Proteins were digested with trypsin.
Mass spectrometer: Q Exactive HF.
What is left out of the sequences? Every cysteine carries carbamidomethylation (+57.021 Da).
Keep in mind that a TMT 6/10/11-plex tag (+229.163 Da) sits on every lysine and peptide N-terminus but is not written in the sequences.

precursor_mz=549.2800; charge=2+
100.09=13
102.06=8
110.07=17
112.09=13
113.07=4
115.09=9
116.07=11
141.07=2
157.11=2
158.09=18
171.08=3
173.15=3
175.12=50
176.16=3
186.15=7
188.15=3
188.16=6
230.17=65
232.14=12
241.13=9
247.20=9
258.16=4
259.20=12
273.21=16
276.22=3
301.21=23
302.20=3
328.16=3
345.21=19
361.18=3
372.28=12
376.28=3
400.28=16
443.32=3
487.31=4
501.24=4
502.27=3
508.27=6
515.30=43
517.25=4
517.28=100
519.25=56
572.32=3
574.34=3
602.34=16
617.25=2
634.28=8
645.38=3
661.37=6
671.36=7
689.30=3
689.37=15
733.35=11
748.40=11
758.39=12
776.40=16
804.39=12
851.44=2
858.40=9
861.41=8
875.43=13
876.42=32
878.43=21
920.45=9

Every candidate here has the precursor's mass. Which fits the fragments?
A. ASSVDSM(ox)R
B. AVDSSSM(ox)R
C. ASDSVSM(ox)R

The answer is B, AVDSSSM(ox)R. How many b and y ions match? 5 for A, 7 for B and 4 for C.

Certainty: 99%
Fragment annotation: 175.12 y1 | 301.21 b1 | 400.28 b2 | 515.30 b3 | 602.34 b4 | 689.37 b5 | 776.40 b6 | 157.11 y1-18 | 158.09 y1-17 | 258.16 y2-64 | 519.25 y5-64 | 634.28 y6-64 | 733.35 y7-64 | 671.36 b5-18 | 758.39 b6-18 | 273.21 a1 | 372.28 a2 | 487.31 a3 | 574.34 a4 | 661.37 a5 | 748.40 a6 | 517.28 parent-64(2+) | 112.09 Imm-R-17 | 230.17 whole tag